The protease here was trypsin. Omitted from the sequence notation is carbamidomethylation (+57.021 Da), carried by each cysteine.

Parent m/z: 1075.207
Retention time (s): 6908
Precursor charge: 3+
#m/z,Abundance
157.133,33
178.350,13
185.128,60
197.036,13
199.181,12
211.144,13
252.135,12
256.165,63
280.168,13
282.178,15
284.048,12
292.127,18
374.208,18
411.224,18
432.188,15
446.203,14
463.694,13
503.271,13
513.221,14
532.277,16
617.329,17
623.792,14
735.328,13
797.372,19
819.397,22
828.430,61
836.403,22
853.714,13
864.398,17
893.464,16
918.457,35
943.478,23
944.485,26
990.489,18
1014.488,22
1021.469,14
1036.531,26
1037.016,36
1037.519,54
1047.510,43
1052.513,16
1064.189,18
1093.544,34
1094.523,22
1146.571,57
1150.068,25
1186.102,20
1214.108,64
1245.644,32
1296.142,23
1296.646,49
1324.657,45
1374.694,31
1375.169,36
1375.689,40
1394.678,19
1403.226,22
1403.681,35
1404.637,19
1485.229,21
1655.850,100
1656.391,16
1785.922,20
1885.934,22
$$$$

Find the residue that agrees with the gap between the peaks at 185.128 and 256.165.
Observed difference: 71.037. Matching residue: alanine (A). Residue mass: 71.037.

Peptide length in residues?
A total of 29 residues.

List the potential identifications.
ALAYGTGYGALNWTEPALEVVEVCRPCVK (confidence 99%)

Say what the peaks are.
157.133 is a2; 185.128 is b2; 252.135 is y4++; 256.165 is b3; 282.178 is PAL internal; 292.127 is AYG internal; 411.224 is EPAL internal; 503.271 is y4; 797.372 is b8; 819.397 is y6; 828.430 is y14++; 836.403 is b9-H2O; 918.457 is y7; 943.478 is y16++; 1036.531 is y17++; 1047.510 is y8; 1093.544 is y18++; 1146.571 is y9; 1150.068 is y19++; 1214.108 is y21++; 1245.644 is y10; 1374.694 is y11; 1375.689 is y11 iso1; 1394.678 is y25-NH3++; 1655.850 is y14; 1885.934 is y16

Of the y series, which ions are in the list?
y4, y6, y7, y8, y9, y10, y11, y14, y16, y17, y18, y19 and y21.